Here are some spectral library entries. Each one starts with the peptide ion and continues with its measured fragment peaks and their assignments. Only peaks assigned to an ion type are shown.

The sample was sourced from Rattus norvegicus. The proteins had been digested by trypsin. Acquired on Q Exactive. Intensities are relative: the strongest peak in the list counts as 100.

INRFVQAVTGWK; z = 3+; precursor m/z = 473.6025
• 101.072,45 <Imm-Q>
• 120.081,50 <Imm-F>
• 129.102,54 <y1-H2O>
• 130.087,37 <y1-NH3>
• 147.113,87 <y1>
• 159.092,91 <Imm-W>
• 228.134,6 <b2>
• 333.190,38 <y2>
• 345.158,7 <TGW internal>
• 384.237,28 <b3>
• 386.209,6 <y7-H2O++>
• 390.214,57 <y3>
• 491.256,100 <y4>
• 531.308,49 <b4>
• 590.330,36 <y5>
• 630.377,48 <b5>
• 644.840,30 <y11-NH3++>
• 645.346,37 <y11-NH3++ isotope>
• 653.362,70 <y11++>
• 661.368,60 <y6>
• 758.431,20 <b6>
• 772.385,20 <y7-NH3>
• 789.414,20 <y7>
• 1017.532,6 <y9-H2O>
ID confidence: almost certain, 99%

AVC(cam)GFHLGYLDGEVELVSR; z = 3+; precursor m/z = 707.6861
• 171.112,35 <b2>
• 175.118,53 <y1>
• 187.071,90 <GE internal>
• 361.221,31 <y3>
• 474.309,34 <y4>
• 603.341,100 <y5>
• 702.419,93 <y6>
• 888.487,50 <y8>
• 1003.490,37 <y9>
• 1005.453,30 <b9>
ID confidence: almost certain, 99%